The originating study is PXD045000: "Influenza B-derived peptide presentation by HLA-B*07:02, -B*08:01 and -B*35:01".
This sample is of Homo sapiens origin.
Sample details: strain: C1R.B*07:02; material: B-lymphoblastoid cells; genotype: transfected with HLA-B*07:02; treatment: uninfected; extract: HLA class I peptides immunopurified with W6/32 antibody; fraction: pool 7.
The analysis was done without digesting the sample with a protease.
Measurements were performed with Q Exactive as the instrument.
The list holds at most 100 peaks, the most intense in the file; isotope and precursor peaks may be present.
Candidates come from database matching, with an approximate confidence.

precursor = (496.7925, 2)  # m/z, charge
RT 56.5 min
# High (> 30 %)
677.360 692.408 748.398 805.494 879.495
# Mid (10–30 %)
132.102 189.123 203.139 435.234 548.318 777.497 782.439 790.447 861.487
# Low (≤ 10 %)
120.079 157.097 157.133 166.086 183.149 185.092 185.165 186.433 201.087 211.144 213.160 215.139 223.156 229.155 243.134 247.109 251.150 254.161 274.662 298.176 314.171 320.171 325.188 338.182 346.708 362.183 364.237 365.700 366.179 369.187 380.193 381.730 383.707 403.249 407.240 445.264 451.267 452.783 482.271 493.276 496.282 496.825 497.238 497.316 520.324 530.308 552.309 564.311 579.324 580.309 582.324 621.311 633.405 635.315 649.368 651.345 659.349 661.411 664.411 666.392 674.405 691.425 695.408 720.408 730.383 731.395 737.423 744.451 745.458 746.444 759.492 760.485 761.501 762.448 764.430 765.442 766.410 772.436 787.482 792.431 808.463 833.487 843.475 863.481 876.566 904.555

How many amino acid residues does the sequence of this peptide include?
The peptide has 9 residues.

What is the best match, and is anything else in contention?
{"LPSIHLEAL": "secure"}

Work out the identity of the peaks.
  132.102 y_1
  183.149 a_2
  203.139 y_2
  211.144 b_2
  274.662 b_5(2+)
  298.176 b_3
  314.171 y_3-H2O
  320.171 internal SIH-H2O
  338.182 internal SIH
  362.183 internal HLE-H2O
  364.237 internal IHL
  380.193 internal HLE
  435.234 internal PSIH
  445.264 y_4
  451.267 internal SIHL
  493.276 internal IHLE
  520.324 a_5
  530.308 b_5-H2O
  548.318 b_5
  564.311 y_5-H2O
  582.324 y_5
  677.360 internal PSIHLE
  695.408 y_6
  762.448 a_7
  764.430 y_7-H2O
  772.436 b_7-H2O
  782.439 y_7
  790.447 b_7
  833.487 a_8
  843.475 b_8-H2O
  861.487 b_8
  879.495 y_8

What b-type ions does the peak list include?
b2, b3, b5, b7 and b8.

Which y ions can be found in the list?
y1, y2, y4, y5, y6, y7 and y8.